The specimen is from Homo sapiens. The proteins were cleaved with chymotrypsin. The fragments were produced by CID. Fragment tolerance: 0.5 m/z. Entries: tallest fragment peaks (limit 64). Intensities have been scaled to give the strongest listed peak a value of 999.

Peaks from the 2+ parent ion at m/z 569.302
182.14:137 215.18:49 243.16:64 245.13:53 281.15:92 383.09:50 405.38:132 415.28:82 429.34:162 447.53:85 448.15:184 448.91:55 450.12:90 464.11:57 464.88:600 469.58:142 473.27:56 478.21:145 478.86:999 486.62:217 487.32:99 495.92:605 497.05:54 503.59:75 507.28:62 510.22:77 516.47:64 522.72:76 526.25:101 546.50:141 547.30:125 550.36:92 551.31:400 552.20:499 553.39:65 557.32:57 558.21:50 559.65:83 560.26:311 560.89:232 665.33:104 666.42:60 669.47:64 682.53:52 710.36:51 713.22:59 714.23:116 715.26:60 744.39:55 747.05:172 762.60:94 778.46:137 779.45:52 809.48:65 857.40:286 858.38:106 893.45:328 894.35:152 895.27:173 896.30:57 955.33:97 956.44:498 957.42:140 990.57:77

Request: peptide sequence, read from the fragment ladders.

The neutral mass is 1136.589 Da for the 2+ precursor at m/z 569.302.

y fragments, read from the C-terminus, starting with one water and one proton (19.018):
y1 182.14: +163.12 = Y
y2 281.15: +99.01 = V
y4 550.36: +269.21 = a gap (could be L/I + R, in either order)
y5 665.33: +114.97 = D
y6 778.46: +113.13 = L/I
y7 893.45: +114.99 = D
y8 990.57: +97.12 = P
From the final y ion to the whole peptide (MH+): 147.03 = F

The b series is read from the N-terminus and starts from a proton (1.007):
b2 245.13: +244.12 = a gap (could be D + E, or F + P, or L/I + M, or M(+15.99) + P, in either order)
b4 473.27: +228.14 = a gap (could be D + L/I, or E + V, or M + P, or N + N, in either order)
b6 744.39: +271.12 = a gap (could be D + R, in either order)
b7 857.40: +113.01 = L/I
b8 956.44: +99.04 = V
The gap from the last b ion to the whole peptide (MH+, less water) is 163.15, which corresponds to Y

Given the precursor mass, the b ion at 744.39 and the y ion at 550.36 break bonds that are 156.15 apart: R

Peptide: FPDLDRIVY | calculated mass: 1136.587 Da. Caveat: nothing in these steps tells L from I.

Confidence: 0.99
Explained peaks:
182.14,y1+
281.15,y2+
550.36,y4+
665.33,y5+
778.46,y6+
893.45,y7+
990.57,y8+
495.92,y8++
245.13,b2+
473.27,b4+
744.39,b6+
857.40,b7+
429.34,b7++
956.44,b8+
478.86,b8++
560.26,precursor-H2O++
779.45,y6+ iso1
858.38,b7+ iso1
894.35,y7+ iso1
957.42,b8+ iso1